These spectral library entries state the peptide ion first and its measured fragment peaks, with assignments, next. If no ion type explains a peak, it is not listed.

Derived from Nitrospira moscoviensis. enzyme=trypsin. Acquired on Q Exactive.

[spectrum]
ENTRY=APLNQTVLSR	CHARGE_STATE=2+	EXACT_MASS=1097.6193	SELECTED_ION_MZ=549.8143
# m/z	rel. int.	Annotation
86.0967	100.00	immonium L/I
101.0710	27.25	immonium Q
141.1016	80.71	a2
169.0963	88.65	b2
175.1184	38.57	y1
262.1486	16.61	y2
264.1692	19.85	b3-H2O
282.1791	7.94	b3
325.1837	14.02	int(PLN)
375.2320	18.47	y3
396.2224	10.29	b4
474.3000	22.15	y4
505.7820	21.31	y9-NH3++
514.2949	36.71	y9++
575.3461	36.05	y5
703.4097	34.13	y6
800.4174	13.79	y7-NH3
817.4485	92.01	y7
930.5321	60.22	y8
Conf.: very strong

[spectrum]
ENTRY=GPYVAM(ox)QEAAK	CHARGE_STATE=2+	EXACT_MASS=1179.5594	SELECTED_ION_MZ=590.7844
# m/z	rel. int.	Annotation
84.0808	10.46	immonium K-NH3
127.0861	71.78	a2
129.1018	17.35	y1-H2O
130.0857	6.64	y1-NH3
136.0752	40.11	immonium Y
147.1120	14.27	y1
155.0807	100.00	b2
218.1490	8.01	y2
219.0782	2.85	int(AM(ox))
233.1267	10.82	int(PY-CO)
258.1078	2.90	int(QE)
261.1216	6.78	int(PY)
276.1002	2.51	int(M(ox)Q)
289.1857	14.38	y3
290.1486	16.05	a3
300.1332	3.68	b3-H2O
318.1432	44.92	b3
329.1440	4.32	int(QEA)
347.1339	2.24	int(AM(ox)Q)
389.2183	15.50	a4
400.2205	2.22	y4-H2O
417.2114	3.98	b4
418.2263	6.27	y4
476.1755	3.28	int(AM(ox)QE)
529.2596	4.43	y5-NH3
546.2815	6.19	y5
629.3262	7.79	y6-CH4SO
693.3193	11.23	y6
700.3591	33.42	y7-CH4SO
764.3554	30.15	y7
799.4254	17.11	y8-CH4SO
863.4243	12.03	y8
962.4861	8.78	y9-CH4SO
Conf.: very strong

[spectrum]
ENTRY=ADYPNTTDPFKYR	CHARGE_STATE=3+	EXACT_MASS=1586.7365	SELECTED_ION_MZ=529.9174
# m/z	rel. int.	Annotation
120.0804	11.71	immonium F
136.0751	100.00	immonium Y
158.0915	3.22	y1-NH3
159.0758	12.87	a2
175.1182	16.41	y1
184.1068	4.99	int(PN-CO)
187.0705	9.27	b2
198.0858	2.59	int(NT-H2O)
212.1020	20.56	int(PN)
216.0969	9.47	int(NT)
295.1392	2.96	int(PNT-H2O)
313.1490	6.73	int(PNT)
338.1800	5.94	y2
355.7009	22.58	y5++
466.2744	8.70	y3
514.2612	4.36	y8++
562.7715	3.28	y9-NH3++
571.2817	7.89	y9++
610.8060	2.60	y10-H2O++
611.3060	3.04	y10-H2O++ iso1
613.3449	6.02	y4
619.8091	10.69	y10++
693.3686	3.27	y5-NH3
710.3951	49.51	y5
825.4229	5.92	y6
926.4674	6.02	y7
1027.5212	8.12	y8
1124.5417	2.74	y9-NH3
1141.5536	5.57	y9
Conf.: very strong

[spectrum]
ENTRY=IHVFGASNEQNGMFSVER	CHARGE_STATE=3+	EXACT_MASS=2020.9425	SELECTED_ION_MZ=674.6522
# m/z	rel. int.	Annotation
175.1182	100.00	y1
216.0963	18.13	int(GAS)
251.1489	69.98	b2
350.2149	26.30	b3
405.1944	61.68	b8-NH3++
490.2591	50.45	y4
554.3056	39.88	b5
625.3468	33.43	b6
637.3304	84.62	y5
825.3906	61.10	y7
939.4321	55.10	y8
Conf.: very strong

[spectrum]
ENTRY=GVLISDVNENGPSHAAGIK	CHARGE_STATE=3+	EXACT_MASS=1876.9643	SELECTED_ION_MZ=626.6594
# m/z	rel. int.	Annotation
130.0855	45.08	y1-NH3
147.1116	64.32	y1
157.0967	80.12	b2
200.1008	16.05	int(AAG)
270.1797	100.00	b3
298.1411	16.34	int(ISD-H2O)
316.1494	24.76	int(ISD)
317.2154	15.44	y3
388.2546	29.77	y4
589.2740	15.57	y12-NH3++
596.3499	26.50	y6
597.7989	21.91	y12++
739.8495	19.58	y15-NH3++
748.3593	26.28	y15++
780.4298	37.45	y8
837.4528	62.04	y9
951.4942	51.86	y10
1080.5505	30.84	y11
1194.5890	20.21	y12
1195.5746	20.69	b12
Conf.: very strong